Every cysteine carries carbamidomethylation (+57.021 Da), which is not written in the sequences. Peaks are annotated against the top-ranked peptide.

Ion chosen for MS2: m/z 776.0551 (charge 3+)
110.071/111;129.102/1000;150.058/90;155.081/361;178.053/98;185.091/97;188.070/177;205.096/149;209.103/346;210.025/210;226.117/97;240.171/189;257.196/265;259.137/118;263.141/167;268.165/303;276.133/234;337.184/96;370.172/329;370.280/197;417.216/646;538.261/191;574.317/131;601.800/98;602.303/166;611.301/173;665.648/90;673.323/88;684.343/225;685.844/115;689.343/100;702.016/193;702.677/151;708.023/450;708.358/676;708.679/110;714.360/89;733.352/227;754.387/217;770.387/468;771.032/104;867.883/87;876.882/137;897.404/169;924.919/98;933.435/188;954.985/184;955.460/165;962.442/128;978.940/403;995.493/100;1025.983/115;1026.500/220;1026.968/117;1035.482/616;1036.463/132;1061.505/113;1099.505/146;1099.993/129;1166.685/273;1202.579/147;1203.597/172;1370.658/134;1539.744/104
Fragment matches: y1 +W at 205.096, y2 +A at 276.133, y9^2+ at 574.317, y11^2+ +DD at 689.343, y15^2+ at 897.404, y16^2+ +Y at 978.940, y17^2+ +I at 1035.482, y18^2+ +K at 1099.505, y18^3+ at 733.352, b2 +KK at 257.196, b2^2+ at 129.102, b3 +I at 370.280, y17-NH3^2+ at 1026.968, b2-NH3 at 240.171, prec-NH3^3+ at 770.387
Plausible peptides:
  KKIYEDGDDDMKRTINKAW (confidence 90%)
PTMs: none
Calculated monoisotopic mass: 2325.1423 Da
Mass error: +0.5 ppm
Intensity explained: 33%
Protein: Calcyclin-binding protein (CACYBP, Q9HB71)
Position in protein: 196-214
Taxon: Homo sapiens
Precursor neutral mass: 2325.143 Da

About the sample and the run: Species: Homo sapiens. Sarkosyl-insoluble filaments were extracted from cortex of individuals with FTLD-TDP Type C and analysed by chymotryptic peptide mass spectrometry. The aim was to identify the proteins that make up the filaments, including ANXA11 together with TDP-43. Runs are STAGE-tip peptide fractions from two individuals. Protease for the digest: chymotrypsin. Instrument: Q Exactive Plus (fragmentation by HCD).